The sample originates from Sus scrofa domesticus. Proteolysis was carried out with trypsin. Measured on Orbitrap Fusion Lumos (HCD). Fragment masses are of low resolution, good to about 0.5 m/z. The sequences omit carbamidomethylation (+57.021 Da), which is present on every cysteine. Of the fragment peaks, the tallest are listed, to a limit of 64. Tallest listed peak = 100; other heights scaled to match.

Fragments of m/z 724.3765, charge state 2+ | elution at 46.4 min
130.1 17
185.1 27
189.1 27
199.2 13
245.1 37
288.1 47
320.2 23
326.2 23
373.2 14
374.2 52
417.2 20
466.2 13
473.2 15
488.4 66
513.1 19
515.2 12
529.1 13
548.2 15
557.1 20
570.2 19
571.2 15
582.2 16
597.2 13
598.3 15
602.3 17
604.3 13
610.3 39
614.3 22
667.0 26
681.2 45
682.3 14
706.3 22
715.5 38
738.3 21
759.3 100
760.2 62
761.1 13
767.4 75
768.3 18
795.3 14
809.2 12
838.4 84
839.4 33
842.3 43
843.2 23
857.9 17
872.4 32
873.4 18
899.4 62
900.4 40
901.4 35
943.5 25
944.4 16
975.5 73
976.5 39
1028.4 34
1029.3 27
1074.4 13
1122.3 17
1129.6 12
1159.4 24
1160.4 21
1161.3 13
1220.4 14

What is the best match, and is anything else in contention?
DEEVHAGLGELLR(+10.01)
Estimated confidence: very strong, 99%

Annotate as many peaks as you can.
y1+ 185.1, y5+ 597.2, y7+ 767.4, y8+ 838.4, y9+ 975.5, y9++ 488.4, y11++ 602.3, y12++ 667.0, b2+ 245.1, b3+ 374.2, b4+ 473.2, b5+ 610.3, b6+ 681.2, b7+ 738.3, a5+ 582.2, precursor-H2O++ 715.5, b6+ iso1 682.3, y7+ iso1 768.3, y8+ iso1 839.4, y9+ iso1 976.5

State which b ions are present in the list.
b2, b3, b4, b5, b6 and b7.

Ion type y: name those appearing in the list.
y1, y5, y7, y8, y9, y11 and y12.